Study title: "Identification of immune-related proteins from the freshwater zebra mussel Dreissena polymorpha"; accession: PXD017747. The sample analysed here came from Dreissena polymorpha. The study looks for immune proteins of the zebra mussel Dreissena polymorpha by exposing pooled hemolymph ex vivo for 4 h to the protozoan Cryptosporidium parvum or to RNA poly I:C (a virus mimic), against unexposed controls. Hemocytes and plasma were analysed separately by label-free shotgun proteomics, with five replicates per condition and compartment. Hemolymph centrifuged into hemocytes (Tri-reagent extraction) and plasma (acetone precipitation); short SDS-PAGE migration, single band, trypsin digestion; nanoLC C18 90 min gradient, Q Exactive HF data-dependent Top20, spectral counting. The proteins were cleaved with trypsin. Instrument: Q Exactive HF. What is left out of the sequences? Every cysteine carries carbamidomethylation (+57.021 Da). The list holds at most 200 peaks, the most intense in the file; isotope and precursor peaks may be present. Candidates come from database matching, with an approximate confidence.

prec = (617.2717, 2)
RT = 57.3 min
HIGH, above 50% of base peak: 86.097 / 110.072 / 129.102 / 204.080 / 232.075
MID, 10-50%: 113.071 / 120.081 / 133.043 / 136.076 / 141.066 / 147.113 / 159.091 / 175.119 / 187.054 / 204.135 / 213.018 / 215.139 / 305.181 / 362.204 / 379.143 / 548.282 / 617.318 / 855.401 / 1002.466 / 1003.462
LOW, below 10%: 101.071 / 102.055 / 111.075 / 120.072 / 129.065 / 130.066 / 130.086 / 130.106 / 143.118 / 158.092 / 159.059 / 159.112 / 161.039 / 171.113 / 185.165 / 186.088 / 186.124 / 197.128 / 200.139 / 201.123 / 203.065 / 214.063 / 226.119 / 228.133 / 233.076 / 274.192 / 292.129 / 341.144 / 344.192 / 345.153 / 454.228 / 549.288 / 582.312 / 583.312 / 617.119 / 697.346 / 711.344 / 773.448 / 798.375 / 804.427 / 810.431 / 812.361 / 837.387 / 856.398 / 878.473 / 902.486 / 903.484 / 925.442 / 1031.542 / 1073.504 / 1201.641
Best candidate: CAFGSYWGTGK, probability 99%
Chemical formula: C56H76N14O16S
Calculated monoisotopic mass: 1232.5284 Da
Mass error: +0.3 ppm
Matched intensity: 59%
Bonds covered: 10 of 10
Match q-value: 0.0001
Source protein: Chitin-binding type-2 domain-containing protein (DPMN_064731, A0A9D4CE42)
Residues: 1301-1311
Observed mass: 1232.529 Da
Order taken from the database: none
Identified fragments: 204.080: a2 | 129.102: y1-H2O | 232.075: b2 | 120.081: immonium F | 855.401: y8 | 362.204: y4 | 1002.466: y9 | 133.043: a1 | 136.076: immonium Y | 548.282: y5 | 204.135: y2 | 147.113: y1 | 379.143: b3 | 1003.462: y9 isotope | 305.181: y3 | 159.091: immonium W | 856.398: y8 isotope | 711.344: y6 | 344.192: y4-H2O | 130.086: y1-NH3 | 1073.504: y10 | 130.106: y1-H2O isotope | 186.124: y2-H2O | 798.375: y7 | 837.387: y8-H2O | 549.288: y5 isotope | 292.129: internal FGS | 214.063: b2-H2O | 233.076: b2 isotope | 345.153: internal WGT